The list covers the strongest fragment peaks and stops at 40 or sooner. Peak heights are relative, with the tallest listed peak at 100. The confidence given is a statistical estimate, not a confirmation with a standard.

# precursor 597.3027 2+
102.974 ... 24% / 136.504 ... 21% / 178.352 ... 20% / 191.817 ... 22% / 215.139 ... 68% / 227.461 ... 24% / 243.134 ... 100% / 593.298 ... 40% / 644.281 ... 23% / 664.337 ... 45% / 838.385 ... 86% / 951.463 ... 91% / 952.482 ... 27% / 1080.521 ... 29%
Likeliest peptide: IELC[Propionamide]AFNGQK
Probability: 90%
Not ruled out: none
Mods: propionamide on C4; Molecular formula: C52H84N14O16S; Calculated mass: 1192.5910 Da; Backbone bonds with an ion: 5 of 9; Protein match: NimC/NimA family protein (CPZ25_004665, A0A2A5TGD0); Protein positions: 59-68; Observed mass: 1192.591 Da; Order taken from the database: F6-K10
Peak assignments:
* 215.139 = a2+
* 243.134 = b2+
* 593.298 = y5+
* 664.337 = y6+
* 838.385 = y7+
* 951.463 = y8+
* 1080.521 = y9+

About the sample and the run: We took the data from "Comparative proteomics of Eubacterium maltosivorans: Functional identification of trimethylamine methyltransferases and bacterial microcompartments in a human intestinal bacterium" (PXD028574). The sample was sourced from Eubacterium maltosivorans. Sample details: material: cells; medium: basal medium with 2.5 g/L peptone and 2.5 g/L yeast extract; treatment: betaine; dose: 20 mM; time: late exponential phase. Cleaved with trypsin. Measured on Orbitrap Exploris 480 (HCD).